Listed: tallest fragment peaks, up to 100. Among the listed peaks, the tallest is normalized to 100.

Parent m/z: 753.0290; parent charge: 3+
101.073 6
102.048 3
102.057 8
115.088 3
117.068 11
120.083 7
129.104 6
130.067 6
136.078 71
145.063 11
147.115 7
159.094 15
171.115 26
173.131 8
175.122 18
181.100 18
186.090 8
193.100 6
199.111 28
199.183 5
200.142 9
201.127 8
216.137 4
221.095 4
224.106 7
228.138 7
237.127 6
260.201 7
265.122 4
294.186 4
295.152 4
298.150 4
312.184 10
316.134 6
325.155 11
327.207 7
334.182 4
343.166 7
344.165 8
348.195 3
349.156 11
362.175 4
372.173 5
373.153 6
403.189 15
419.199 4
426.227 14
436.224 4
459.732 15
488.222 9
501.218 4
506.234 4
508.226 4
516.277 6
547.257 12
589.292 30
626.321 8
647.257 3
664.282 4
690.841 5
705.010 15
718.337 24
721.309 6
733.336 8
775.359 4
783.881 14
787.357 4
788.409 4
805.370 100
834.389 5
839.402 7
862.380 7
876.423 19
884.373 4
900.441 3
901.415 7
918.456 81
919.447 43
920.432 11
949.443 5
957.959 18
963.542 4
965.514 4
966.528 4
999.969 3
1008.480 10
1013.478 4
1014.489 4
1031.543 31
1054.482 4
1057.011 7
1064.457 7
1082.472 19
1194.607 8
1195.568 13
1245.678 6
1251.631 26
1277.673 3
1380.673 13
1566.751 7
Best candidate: GSPTYGQWEGYILSEYNHR
Match confidence: 0.99
Modifications: none; Formula: C102H141N27O32; Explained intensity: 77%; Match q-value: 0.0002; Protein: dTDP-4-dehydrorhamnose 3,5-epimerase (rfbC, A0A2R7ZXA5); Species: Carnobacterium divergens; Precursor neutral mass: 2256.065 Da
What each peak is: [(101.07, "Q immonium"), (102.06, "E immonium"), (117.07, "a(2)"), (136.08, "Y immonium"), (145.06, "b(2)"), (159.09, "W immonium"), (171.12, "int PT-CO"), (173.13, "int LS-CO"), (175.12, "y(1)"), (181.10, "int PT-H2O"), (186.09, "int GQ"), (193.10, "int YG-CO"), (199.11, "int PT"), (201.13, "int LS"), (221.10, "int YG"), (224.11, "b(3)-H2O"), (237.13, "int TY-CO"), (265.12, "int TY"), (295.15, "y(2)-NH3"), (312.18, "y(2)"), (316.13, "int WE"), (325.16, "b(4)-H2O"), (334.18, "int GYI"), (343.17, "b(4)"), (344.17, "int PTY-H2O"), (349.16, "int YGQ"), (362.18, "int PTY"), (372.17, "int GQW"), (373.15, "int WEG"), (403.19, "y(6)^2"), (419.20, "int PTYG"), (426.23, "y(3)"), (459.73, "y(7)^2"), (488.22, "b(5)-H2O"), (501.22, "int GQWE"), (506.23, "b(5)"), (516.28, "y(8)^2"), (547.26, "int PTYGQ"), (589.29, "y(4)"), (626.32, "y(10)^2"), (690.84, "y(11)^2"), (705.01, "y(17)^3"), (718.34, "y(5)"), (733.34, "int PTYGQW"), (783.88, "y(12)^2"), (787.36, "y(6)-H2O"), (805.37, "y(6)"), (839.40, "y(13)-NH3^2"), (876.42, "y(14)^2"), (900.44, "y(7)-H2O"), (918.46, "y(7)"), (949.44, "y(15)-NH3^2"), (957.96, "y(15)^2"), (999.97, "y(16)-NH3^2"), (1008.48, "y(16)^2"), (1031.54, "y(8)"), (1057.01, "y(17)^2"), (1194.61, "y(9)"), (1251.63, "y(10)"), (1380.67, "y(11)"), (1566.75, "y(12)")]

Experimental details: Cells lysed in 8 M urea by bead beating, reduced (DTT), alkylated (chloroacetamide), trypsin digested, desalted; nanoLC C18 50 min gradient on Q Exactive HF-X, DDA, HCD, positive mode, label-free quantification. The sample: material: bacterial cells; medium: meat simulation medium; time: exponential growth phase. The enzyme used for digestion was trypsin. The measurements used Q Exactive HF-X as the mass spectrometer and HCD for fragmentation.